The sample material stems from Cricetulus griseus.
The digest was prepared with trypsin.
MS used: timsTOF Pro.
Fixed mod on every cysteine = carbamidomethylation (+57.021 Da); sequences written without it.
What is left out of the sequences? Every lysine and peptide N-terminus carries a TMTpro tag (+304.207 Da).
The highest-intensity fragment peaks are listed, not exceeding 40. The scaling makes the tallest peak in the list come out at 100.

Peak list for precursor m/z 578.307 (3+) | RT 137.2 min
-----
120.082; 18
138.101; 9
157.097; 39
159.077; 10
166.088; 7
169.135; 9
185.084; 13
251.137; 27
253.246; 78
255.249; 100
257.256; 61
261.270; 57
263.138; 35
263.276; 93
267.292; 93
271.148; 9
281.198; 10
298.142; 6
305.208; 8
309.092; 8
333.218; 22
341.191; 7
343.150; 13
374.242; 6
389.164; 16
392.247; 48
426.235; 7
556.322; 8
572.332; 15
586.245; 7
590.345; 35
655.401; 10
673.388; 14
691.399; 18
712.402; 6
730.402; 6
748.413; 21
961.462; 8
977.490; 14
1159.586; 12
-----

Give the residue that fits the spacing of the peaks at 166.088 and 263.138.
A residue mass of 97.053, that of proline (P), matches the observed gap of 97.050.

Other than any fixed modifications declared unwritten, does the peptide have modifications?
No, none.

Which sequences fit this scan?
{"SPTTGNDLSPPVPF": "99%"}

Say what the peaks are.
y1 = 166.088; y2 = 263.138; y5 = 556.322; b1 = 392.247; b3 = 590.345; b4 = 691.399; b5 = 748.413; b7 = 977.490; b3-18 = 572.332; b4-18 = 673.388; b5-18 = 730.402; b9-18 = 1159.586; internal PTTGND = 586.245; F immonium = 120.082

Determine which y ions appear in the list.
y1, y2 and y5.

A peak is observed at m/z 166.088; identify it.
What appears at m/z 166.088 is y1, namely the last residue (F), charge 1+.

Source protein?
Glycine--tRNA ligase (Gars1, A0A9J7JZ26), residues 261 to 274 (not unique: other genes encoding it, 1).